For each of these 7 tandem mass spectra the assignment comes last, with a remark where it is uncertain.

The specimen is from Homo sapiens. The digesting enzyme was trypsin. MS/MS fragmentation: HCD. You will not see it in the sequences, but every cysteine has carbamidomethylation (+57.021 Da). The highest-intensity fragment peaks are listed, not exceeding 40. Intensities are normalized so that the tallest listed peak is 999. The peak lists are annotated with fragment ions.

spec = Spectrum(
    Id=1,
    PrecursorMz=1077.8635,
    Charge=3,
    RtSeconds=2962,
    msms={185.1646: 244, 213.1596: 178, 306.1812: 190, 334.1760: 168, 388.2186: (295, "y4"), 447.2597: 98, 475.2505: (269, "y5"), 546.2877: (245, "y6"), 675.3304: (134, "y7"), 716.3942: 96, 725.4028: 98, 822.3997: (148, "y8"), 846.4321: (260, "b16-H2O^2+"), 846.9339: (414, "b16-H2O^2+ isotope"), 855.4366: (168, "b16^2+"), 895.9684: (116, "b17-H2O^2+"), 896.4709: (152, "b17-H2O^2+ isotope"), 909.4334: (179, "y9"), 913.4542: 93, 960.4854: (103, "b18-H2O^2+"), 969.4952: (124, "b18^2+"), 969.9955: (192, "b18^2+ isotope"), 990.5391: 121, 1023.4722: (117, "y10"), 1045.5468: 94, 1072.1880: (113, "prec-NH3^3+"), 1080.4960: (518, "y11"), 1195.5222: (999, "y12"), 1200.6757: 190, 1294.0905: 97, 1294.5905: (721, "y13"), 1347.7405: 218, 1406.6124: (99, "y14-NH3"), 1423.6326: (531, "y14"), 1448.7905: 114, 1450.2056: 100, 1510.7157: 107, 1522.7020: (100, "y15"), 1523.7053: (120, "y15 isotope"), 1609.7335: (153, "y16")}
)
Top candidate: [Carbamyl]-LVSQTGPVHAPIFTMSVEVDGNSFEASGPSK
Chance of being right: 90%
Protein's organism: Homo sapiens

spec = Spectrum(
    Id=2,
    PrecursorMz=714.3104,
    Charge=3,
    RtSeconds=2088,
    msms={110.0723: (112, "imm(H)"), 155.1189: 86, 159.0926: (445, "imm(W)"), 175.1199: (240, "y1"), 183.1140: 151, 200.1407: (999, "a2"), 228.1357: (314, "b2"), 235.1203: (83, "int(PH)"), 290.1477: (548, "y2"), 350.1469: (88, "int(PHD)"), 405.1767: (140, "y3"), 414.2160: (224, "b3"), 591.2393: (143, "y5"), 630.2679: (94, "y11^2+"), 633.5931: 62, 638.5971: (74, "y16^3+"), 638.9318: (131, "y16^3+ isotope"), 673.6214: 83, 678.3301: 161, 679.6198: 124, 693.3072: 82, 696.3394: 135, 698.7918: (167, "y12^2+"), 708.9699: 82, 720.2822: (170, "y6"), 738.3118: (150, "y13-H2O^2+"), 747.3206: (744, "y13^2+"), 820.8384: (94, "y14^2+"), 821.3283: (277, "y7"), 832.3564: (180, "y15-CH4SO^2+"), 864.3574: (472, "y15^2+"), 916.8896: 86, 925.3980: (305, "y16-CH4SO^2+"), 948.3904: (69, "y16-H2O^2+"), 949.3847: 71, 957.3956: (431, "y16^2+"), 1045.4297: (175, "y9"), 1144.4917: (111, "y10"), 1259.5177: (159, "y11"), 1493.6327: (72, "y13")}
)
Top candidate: NLWSM[Oxidation]PHDVSHTEADDDR
Chance of being right: 99%
Protein's organism: Homo sapiens

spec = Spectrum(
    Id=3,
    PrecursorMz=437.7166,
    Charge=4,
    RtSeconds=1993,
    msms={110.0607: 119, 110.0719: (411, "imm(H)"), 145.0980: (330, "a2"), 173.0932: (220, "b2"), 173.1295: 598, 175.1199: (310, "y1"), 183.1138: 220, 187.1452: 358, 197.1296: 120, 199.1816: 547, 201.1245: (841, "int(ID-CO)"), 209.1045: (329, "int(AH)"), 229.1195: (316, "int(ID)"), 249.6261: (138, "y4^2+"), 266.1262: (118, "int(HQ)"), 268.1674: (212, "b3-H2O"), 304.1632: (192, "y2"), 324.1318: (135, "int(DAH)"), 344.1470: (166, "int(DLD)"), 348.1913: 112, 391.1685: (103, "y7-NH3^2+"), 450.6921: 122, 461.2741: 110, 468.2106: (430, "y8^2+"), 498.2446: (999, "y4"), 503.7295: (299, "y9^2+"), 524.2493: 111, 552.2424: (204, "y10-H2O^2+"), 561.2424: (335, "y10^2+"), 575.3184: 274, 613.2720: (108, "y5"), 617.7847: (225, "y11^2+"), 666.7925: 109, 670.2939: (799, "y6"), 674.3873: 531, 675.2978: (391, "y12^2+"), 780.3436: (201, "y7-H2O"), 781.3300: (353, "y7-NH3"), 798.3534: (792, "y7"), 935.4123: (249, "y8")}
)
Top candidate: ATIIDLDAHQGN[Deamidated]GHER
Chance of being right: 99%
Protein's organism: Homo sapiens

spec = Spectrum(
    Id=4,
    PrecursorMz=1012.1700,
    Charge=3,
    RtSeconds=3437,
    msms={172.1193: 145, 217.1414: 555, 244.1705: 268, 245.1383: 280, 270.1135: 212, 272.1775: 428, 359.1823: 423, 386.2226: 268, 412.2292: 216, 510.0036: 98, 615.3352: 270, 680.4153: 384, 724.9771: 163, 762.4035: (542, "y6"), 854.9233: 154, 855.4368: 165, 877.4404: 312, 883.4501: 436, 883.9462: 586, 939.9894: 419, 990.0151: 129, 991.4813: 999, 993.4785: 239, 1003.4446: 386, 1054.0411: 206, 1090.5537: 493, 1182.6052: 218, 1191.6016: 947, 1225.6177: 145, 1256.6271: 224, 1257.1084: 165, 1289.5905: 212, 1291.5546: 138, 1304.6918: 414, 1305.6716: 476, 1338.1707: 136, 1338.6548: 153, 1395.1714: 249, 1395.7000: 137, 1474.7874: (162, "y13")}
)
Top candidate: [Acetyl]-M[Oxidation]LNYIEQEVIGPDGLITVNDFTQNPR
Chance of being right: 50%
Could also be: something unlisted (prob. 50%)

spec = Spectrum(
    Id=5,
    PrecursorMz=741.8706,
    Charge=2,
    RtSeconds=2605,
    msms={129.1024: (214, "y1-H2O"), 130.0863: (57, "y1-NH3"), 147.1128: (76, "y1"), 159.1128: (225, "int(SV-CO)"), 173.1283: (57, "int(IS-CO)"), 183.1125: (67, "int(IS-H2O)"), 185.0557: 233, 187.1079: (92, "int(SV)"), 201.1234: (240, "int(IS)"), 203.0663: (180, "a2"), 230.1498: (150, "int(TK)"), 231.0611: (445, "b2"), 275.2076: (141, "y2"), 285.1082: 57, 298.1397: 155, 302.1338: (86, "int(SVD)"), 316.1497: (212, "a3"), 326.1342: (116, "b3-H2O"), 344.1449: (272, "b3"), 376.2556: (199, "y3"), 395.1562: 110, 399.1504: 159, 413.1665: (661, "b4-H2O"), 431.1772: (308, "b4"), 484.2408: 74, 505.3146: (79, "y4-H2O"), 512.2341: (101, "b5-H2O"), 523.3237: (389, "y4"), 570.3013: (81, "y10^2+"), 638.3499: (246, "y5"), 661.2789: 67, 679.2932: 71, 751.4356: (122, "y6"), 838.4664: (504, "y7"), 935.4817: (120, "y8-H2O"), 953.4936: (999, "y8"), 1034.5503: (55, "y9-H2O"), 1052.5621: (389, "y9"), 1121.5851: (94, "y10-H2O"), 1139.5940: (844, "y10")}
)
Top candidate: DDISVDSLDFTKK
Chance of being right: 99%
Protein's organism: Homo sapiens

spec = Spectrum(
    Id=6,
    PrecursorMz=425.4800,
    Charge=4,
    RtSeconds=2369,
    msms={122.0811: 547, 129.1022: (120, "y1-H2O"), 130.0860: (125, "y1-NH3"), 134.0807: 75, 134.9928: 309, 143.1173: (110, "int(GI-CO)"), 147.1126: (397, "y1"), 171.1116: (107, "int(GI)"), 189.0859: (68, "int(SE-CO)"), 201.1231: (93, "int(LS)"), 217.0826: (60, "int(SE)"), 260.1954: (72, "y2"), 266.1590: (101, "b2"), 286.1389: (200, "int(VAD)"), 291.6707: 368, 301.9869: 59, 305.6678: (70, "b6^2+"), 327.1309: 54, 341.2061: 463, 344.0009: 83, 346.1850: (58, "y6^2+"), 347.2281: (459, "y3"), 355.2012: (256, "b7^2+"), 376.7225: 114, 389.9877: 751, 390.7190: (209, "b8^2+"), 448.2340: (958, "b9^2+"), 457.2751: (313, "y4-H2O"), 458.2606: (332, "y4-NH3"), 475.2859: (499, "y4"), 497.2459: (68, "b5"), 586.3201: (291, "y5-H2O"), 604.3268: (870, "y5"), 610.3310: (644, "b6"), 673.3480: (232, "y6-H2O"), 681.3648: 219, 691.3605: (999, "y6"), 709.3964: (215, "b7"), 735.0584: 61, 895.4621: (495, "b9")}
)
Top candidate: KHSSGIVADLSEQSLK
Chance of being right: 99%
Protein's organism: Homo sapiens

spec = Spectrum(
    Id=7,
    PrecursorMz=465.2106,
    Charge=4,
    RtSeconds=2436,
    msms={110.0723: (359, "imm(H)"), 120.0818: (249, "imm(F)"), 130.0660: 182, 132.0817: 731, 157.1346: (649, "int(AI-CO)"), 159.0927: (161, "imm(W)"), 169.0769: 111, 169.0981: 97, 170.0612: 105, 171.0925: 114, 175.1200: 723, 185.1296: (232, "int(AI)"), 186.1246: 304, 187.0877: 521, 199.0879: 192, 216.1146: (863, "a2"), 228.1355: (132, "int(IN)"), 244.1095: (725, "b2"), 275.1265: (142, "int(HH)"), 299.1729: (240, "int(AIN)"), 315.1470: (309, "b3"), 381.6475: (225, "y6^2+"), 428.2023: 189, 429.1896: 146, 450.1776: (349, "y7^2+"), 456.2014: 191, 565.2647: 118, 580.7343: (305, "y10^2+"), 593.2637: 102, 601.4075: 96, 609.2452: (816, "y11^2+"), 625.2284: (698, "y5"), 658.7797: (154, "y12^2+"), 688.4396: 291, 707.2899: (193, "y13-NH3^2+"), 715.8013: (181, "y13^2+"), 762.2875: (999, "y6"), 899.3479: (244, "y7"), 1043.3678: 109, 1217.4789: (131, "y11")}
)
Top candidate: GWAINVGGGFHHCSSDR[Deamidated]
Chance of being right: 90%
Could also be: GWAIN[Deamidated]VGGGFHHCSSDR (prob. 5%)
These differ only in where the modification sits.
Protein's organism: Homo sapiens